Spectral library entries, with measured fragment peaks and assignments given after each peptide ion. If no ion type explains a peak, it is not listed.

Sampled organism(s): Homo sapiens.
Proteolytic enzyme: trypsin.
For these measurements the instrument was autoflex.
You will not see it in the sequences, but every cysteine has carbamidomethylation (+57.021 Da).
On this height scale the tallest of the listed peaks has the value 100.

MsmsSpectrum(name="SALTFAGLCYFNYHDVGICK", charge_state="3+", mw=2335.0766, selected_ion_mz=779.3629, msms={290.120: (9, "y2-NH3"), 307.144: (22, "y2"), 331.141: (9, "int. GLC"), 373.203: (22, "b4"), 477.245: (18, "y4"), 502.263: (27, "b5-H2O"), 520.275: (10, "b5"), 553.255: (13, "y9++"), 573.299: (18, "b6-H2O"), 576.305: (18, "y5"), 691.338: (16, "y6"), 773.696: (42, "p-NH3+++"), 844.877: (17, "y13++"), 864.869: (9, "y14-NH3++"), 873.389: (88, "y14++"), 908.902: (41, "y15++"), 982.444: (88, "y16++"), 991.452: (10, "y8"), 1024.460: (10, "y17-NH3++"), 1032.961: (63, "y17++"), 1033.464: (100, "y17++ isotope")})
Certainty: 0.99